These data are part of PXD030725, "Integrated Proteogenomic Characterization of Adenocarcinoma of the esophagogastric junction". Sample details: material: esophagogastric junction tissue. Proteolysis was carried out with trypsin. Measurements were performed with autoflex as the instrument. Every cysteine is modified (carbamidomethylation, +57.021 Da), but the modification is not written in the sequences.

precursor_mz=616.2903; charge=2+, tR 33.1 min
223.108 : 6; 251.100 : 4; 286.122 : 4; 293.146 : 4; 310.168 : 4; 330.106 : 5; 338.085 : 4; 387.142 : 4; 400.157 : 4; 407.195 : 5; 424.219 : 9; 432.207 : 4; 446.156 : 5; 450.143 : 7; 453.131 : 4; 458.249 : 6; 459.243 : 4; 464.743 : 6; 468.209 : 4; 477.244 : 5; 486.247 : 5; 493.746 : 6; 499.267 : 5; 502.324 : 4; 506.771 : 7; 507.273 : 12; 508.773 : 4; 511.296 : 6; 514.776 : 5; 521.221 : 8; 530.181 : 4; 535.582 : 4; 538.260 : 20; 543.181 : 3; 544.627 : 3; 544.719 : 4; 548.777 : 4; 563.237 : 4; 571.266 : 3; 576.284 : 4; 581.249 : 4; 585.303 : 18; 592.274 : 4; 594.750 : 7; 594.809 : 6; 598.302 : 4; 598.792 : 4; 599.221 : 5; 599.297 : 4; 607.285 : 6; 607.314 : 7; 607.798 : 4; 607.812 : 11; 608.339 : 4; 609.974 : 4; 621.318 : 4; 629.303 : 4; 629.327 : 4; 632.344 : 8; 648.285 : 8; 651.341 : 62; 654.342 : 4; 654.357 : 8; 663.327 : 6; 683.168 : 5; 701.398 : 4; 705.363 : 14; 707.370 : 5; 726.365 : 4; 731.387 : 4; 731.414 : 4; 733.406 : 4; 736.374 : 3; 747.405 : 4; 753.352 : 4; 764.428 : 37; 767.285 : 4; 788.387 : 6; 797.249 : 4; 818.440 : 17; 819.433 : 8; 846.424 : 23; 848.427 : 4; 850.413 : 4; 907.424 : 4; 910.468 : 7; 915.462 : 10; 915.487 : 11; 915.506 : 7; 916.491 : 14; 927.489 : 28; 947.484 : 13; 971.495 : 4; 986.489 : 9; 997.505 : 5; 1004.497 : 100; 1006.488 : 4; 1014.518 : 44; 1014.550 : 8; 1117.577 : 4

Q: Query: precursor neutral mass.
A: (m/z − 1.00728) × 2 = 1230.566 Da.

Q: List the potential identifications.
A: GCSYLLNNYK
Posterior probability: 0.99
Lower-ranked matches: -

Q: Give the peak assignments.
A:
424.219 y3 +NYK
538.260 y4 +N
651.341 y5 +L
764.428 y6 +L
927.489 y7 +Y
1014.518 y8 +S
581.249 b5
293.146 y2-NH3
407.195 y3-NH3
747.405 y6-NH3
910.468 y7-NH3
997.505 y8-NH3
450.143 b4-H2O
563.237 b5-H2O
607.285 parent-H2O^2

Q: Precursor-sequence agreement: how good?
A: Error -3.5 ppm vs. calculated m/z 616.2924.